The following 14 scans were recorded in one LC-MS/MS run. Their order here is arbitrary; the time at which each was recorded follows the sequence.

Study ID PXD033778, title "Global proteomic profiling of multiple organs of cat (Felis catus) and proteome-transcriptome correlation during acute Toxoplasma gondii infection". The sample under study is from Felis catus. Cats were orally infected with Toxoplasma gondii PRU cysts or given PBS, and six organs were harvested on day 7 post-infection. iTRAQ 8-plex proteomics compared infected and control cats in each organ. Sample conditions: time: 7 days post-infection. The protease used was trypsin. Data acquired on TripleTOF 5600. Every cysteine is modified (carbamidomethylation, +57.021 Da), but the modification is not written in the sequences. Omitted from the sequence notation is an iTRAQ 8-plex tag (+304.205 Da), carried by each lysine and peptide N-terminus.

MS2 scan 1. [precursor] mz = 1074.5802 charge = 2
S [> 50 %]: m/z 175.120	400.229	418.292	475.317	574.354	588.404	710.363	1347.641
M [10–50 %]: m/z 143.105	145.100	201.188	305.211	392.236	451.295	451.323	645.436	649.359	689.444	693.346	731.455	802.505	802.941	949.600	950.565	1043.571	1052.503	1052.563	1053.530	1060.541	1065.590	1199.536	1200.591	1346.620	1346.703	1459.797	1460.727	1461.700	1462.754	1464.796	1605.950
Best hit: LGLTIFFGPSTPYQFR (almost certain, 99%)
Matched peaks: y1 at 175.120, cleaved tag at 305.211, b1 at 418.292, b2 at 475.317, b3 at 588.404, b4 at 689.444, y5-17 at 693.346, y5 at 710.363, b6 at 949.600, y9 at 1052.503, prec-18^2+ at 1065.590
RT (min): 52.5

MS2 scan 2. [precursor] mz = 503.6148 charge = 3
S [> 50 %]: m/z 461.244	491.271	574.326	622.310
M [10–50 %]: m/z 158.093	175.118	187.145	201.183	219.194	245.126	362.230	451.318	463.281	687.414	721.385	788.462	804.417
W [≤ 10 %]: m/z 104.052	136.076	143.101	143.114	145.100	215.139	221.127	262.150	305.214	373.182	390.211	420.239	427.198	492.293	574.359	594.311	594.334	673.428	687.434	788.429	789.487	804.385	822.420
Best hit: GEMVTILAQSR (almost certain, 99%)
Matched peaks: M immonium at 104.052, y1-17 at 158.093, y1 at 175.118, internal TI-28 at 187.145, internal TI at 215.139, y2-17 at 245.126, y2 at 262.150, cleaved tag at 305.214, b1 at 362.230, y3-17 at 373.182, y3 at 390.211, y4 at 461.244, a2 at 463.281, b2 at 491.271, y5 at 574.326, a3 at 594.311, b3 at 622.310, y6 at 687.414, b4 at 721.385, y7 at 788.462, b5-18 at 804.417, b5 at 822.420
RT (min): 34.8

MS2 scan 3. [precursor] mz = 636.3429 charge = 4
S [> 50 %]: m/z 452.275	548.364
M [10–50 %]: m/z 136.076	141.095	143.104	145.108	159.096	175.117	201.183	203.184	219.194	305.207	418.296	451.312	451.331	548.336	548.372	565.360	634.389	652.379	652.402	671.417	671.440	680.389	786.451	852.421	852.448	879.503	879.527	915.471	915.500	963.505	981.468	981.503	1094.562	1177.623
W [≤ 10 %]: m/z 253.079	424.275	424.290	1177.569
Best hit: FLDGDELTLADCNLLPK (almost certain, 99%)
Matched peaks: a1 at 424.290, y1 at 451.312, b1 at 452.275, y2 at 548.372, b2 at 565.360, a3 at 652.402, b3 at 680.389, b5 at 852.448, b6 at 981.468, b7 at 1094.562, b8-18 at 1177.623
RT (min): 49.3

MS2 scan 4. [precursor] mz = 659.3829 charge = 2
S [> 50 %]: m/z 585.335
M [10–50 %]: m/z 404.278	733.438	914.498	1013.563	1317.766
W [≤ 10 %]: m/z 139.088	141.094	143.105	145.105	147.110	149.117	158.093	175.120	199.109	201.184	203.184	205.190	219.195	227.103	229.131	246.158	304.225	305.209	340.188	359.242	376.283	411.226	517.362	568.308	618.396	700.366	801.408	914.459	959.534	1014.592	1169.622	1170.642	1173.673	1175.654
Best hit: VLTDPEIAR (almost certain, 99%)
Matched peaks: y1-17 at 158.093, y1 at 175.120, internal PE-28 at 199.109, internal PE at 227.103, y2-17 at 229.131, y2 at 246.158, cleaved tag at 305.209, internal PEI at 340.188, y3 at 359.242, a1 at 376.283, b1 at 404.278, internal PEIA at 411.226, b2 at 517.362, y5-17 at 568.308, y5 at 585.335, y6 at 700.366, b4 at 733.438, y7 at 801.408, y8 at 914.498, b6 at 959.534, prec at 1317.766
RT (min): 26.9

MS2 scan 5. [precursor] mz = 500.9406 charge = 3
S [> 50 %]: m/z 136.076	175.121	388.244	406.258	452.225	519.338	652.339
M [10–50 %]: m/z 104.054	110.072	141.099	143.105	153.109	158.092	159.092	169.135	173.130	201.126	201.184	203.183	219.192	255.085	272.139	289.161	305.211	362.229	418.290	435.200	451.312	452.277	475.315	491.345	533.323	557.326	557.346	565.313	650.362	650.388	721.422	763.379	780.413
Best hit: TLMAQSIYGGR (almost certain, 99%)
Matched peaks: M immonium at 104.054, Y immonium at 136.076, y1-17 at 158.092, y1 at 175.121, y3-17 at 272.139, y3 at 289.161, cleaved tag at 305.211, b1 at 406.258, y4-17 at 435.200, y4 at 452.225, a2 at 491.345, b2 at 519.338, y5 at 565.313, b3 at 650.388, y6 at 652.339, b4 at 721.422, y7-17 at 763.379, y7 at 780.413
RT (min): 29.9

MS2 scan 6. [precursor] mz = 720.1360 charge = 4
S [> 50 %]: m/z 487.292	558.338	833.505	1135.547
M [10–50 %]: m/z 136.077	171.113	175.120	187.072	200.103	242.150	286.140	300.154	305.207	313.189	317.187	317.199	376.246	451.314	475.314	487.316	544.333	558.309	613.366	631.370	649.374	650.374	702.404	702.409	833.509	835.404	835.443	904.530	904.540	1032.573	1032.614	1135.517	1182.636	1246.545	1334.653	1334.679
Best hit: AVSSAIAQLLGEVAQGNENYAGIAAR (almost certain, 99%)
Matched peaks: Y immonium at 136.077, internal LG at 171.113, y1 at 175.120, internal GE at 187.072, internal AQ at 200.103, internal QL at 242.150, internal GEV at 286.140, internal LGE at 300.154, internal IAQ at 313.189, y3 at 317.199, b1 at 376.246, b2 at 475.314, y5 at 487.292, b3-18 at 544.333, y6 at 558.338, b4-18 at 631.370, b4 at 649.374, b5-18 at 702.409, b6 at 833.505, y8 at 835.443, b7 at 904.540, b8 at 1032.614, y11 at 1135.547, y13 at 1334.653
RT (min): 53.5

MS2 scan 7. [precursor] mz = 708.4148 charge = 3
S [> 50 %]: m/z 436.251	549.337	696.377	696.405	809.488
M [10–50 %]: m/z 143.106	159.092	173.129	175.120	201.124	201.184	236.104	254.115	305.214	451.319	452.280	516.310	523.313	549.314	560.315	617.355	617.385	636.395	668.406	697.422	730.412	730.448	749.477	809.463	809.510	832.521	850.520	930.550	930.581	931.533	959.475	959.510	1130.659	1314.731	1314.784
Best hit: MIFIPSSISLLTVLER (almost certain, 99%)
Matched peaks: internal SI-28 at 173.129, y1 at 175.120, internal SI at 201.124, cleaved tag at 305.214, b1 at 436.251, y4 at 516.310, b2 at 549.337, y5 at 617.355, a3 at 668.406, b3 at 696.405, y6 at 730.448, b4 at 809.488, y8 at 930.550, y10 at 1130.659, y12 at 1314.784
RT (min): 53.6

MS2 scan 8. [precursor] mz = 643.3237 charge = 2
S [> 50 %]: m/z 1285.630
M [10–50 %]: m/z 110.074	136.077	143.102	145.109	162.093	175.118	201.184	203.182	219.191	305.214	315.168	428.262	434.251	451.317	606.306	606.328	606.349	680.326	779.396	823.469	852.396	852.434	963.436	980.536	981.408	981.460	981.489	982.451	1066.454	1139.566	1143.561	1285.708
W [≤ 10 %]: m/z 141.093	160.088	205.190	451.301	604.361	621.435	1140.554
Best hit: EMDVANFR (almost certain, 98%)
Matched peaks: y1 at 175.118, b1 at 434.251, y5 at 606.328, b3 at 680.326, b4 at 779.396, y7 at 852.396
RT (min): 26.6

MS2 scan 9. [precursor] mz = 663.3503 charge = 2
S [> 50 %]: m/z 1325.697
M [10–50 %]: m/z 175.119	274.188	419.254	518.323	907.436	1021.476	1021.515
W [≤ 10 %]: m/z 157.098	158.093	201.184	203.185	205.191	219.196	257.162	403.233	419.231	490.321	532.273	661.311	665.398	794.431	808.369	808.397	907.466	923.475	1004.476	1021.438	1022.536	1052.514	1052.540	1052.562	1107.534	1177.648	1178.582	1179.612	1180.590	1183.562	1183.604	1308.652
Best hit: NVFEEEVR (almost certain, 99%)
Matched peaks: y1-17 at 158.093, y1 at 175.119, y2-17 at 257.162, y2 at 274.188, y3 at 403.233, b1 at 419.254, a2 at 490.321, b2 at 518.323, y4 at 532.273, y5 at 661.311, b3 at 665.398, b4 at 794.431, y6 at 808.397, y7 at 907.466, b5 at 923.475, b6 at 1052.514, prec at 1325.697
RT (min): 25.8

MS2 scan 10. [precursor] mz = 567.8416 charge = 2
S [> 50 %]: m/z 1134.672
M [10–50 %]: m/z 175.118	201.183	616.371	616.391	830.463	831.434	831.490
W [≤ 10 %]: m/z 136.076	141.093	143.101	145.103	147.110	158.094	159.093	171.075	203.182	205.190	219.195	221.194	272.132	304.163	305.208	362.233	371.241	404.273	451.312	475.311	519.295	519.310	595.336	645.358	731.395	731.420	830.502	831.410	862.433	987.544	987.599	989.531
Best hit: VDTILNR (almost certain, 98%)
Matched peaks: y1-17 at 158.094, y1 at 175.118, y2-17 at 272.132, b2 at 519.310, y5 at 616.371, y6 at 731.395, prec at 1134.672
RT (min): 27.8

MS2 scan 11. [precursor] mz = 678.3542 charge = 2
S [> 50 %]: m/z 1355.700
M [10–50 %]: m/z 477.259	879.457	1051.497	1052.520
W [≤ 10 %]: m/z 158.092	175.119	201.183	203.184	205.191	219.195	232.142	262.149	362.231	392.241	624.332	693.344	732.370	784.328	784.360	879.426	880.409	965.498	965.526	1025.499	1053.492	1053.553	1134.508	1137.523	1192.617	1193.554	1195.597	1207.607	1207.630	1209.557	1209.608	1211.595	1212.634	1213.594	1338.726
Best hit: GDFCIQVGR (almost certain, 99%)
Matched peaks: y1-17 at 158.092, y1 at 175.119, y2 at 232.142, b1 at 362.231, b2 at 477.259, b3 at 624.332, y6 at 732.370, b4 at 784.360, b5-18 at 879.426, y7 at 879.457, b6 at 1025.499, prec at 1355.700
RT (min): 27.1

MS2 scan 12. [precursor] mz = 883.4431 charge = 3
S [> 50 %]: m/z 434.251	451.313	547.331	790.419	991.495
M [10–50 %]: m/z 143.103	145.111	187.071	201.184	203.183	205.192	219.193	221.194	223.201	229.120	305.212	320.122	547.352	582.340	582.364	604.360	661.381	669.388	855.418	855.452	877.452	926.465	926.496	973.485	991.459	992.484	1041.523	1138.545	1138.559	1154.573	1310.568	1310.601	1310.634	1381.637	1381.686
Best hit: ELGGESNFGDALLDAGESMK (almost certain, 99%)
Matched peaks: internal GE at 187.071, cleaved tag at 305.212, internal FGD at 320.122, b1 at 434.251, y1 at 451.313, b2 at 547.331, y2 at 582.364, b3 at 604.360, b4 at 661.381, y3 at 669.388, b5 at 790.419, y5 at 855.452, b6 at 877.452, y6 at 926.496, b7-18 at 973.485, b7 at 991.495, y7 at 1041.523, b8 at 1138.559, b10 at 1310.601, b11 at 1381.637
RT (min): 45.5

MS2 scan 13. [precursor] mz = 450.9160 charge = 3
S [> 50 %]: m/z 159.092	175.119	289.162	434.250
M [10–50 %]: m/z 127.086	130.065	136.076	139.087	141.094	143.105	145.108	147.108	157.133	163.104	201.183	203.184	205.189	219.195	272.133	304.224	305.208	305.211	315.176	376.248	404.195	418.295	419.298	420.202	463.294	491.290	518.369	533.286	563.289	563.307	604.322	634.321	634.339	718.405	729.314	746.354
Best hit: EEALALMNR (almost certain, 99%)
Matched peaks: y1 at 175.119, y2-17 at 272.133, y2 at 289.162, cleaved tag at 305.211, y3 at 420.202, b1 at 434.250, y4 at 533.286, b2 at 563.289, y5 at 604.322, b3 at 634.339
RT (min): 31.9

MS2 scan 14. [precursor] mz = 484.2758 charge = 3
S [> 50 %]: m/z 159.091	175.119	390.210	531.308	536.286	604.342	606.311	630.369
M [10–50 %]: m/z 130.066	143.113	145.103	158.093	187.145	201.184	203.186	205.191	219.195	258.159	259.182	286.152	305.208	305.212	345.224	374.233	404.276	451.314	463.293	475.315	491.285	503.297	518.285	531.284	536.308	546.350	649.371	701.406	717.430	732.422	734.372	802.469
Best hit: SSGLTAVWVAR (almost certain, 99%)
Matched peaks: y1-17 at 158.093, W immonium at 159.091, y1 at 175.119, cleaved tag at 305.212, y3 at 345.224, b3-18 at 518.285, y4 at 531.308, b3 at 536.308, y5 at 630.369, b4 at 649.371, y6 at 701.406, b5-18 at 732.422, y7 at 802.469
RT (min): 32.8